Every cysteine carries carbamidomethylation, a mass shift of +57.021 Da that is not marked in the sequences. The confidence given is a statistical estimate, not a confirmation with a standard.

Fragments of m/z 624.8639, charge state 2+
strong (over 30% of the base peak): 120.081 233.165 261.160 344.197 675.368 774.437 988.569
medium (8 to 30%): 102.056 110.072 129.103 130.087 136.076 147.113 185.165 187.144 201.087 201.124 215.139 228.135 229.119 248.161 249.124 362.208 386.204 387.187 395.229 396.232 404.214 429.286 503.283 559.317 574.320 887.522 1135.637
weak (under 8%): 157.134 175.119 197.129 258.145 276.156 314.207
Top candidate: IFTLVTAVQEK [confident]
Mods: none
Molecular formula: C58H97N13O17
Error: +0.6 ppm
Explained intensity: 87%
Stretches of unproven order: none
Fragment annotation: y1 = 147.113, y2 = 276.156, y3 = 404.214, y4 = 503.283, y5 = 574.320, y6 = 675.368, y7 = 774.437, y8 = 887.522, y9 = 988.569, y10 = 1135.637, b2 = 261.160, b3 = 362.208, y1-18 = 129.103, y1-17 = 130.087, y2-18 = 258.145, y3-18 = 386.204, y3-17 = 387.187, y10-18(2+) = 559.317, b3-18 = 344.197, a2 = 233.165, int(TL-28) = 187.144, int(TL-18) = 197.129, int(VT) = 201.124, int(TL) = 215.139, int(VQ) = 228.135, int(FT) = 249.124, int(TLV) = 314.207, immonium E = 102.056, immonium F = 120.081

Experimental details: This sample is of Homo sapiens origin. Sample details: material: saliva; clinical group: healthy; fraction: 3. Fragmentation method: HCD.